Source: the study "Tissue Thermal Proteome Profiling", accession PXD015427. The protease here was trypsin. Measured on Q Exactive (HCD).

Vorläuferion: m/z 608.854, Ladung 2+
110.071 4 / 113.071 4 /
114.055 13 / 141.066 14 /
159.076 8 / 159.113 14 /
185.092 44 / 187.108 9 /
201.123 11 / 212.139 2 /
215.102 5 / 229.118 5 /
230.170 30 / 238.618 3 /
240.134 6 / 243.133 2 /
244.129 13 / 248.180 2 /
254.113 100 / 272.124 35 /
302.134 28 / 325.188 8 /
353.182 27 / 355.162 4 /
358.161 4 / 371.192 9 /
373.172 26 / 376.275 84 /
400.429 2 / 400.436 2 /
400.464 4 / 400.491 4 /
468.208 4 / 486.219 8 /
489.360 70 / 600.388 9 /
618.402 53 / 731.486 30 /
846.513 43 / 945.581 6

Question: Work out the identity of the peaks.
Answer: 114.055 b1 | 141.066 AS-H2O internal | 159.076 AS internal | 159.113 SV-CO internal | 185.092 b2 | 187.108 SV internal | 201.123 DL-CO internal | 215.102 VD internal | 229.118 DL internal | 230.170 tag ion | 243.133 LE internal | 244.129 a3 | 254.113 b3-H2O | 272.124 b3 | 302.134 SVD internal | 353.182 b4-H2O | 358.161 DLE internal | 371.192 b4 | 373.172 ASVD internal | 376.275 y1 | 468.208 b5-H2O | 486.219 b5 | 489.360 y2 | 600.388 y3-H2O | 618.402 y3 | 731.486 y4 | 846.513 y5 | 945.581 y6

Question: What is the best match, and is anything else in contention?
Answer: [+42.0106]-AASVDLELK[+229.1629]
Certainty: 99%

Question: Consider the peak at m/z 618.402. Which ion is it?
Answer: The signal at m/z 618.402 is annotated y3: the last 3 residues (ELK), charge 1+.

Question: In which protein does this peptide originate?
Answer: Prefoldin subunit 1 (Pfdn1, A0A8I6A4I0), residues 2 to 10.

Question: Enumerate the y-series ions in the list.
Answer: y1, y2, y3, y4, y5 and y6.

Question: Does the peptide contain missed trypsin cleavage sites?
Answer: No.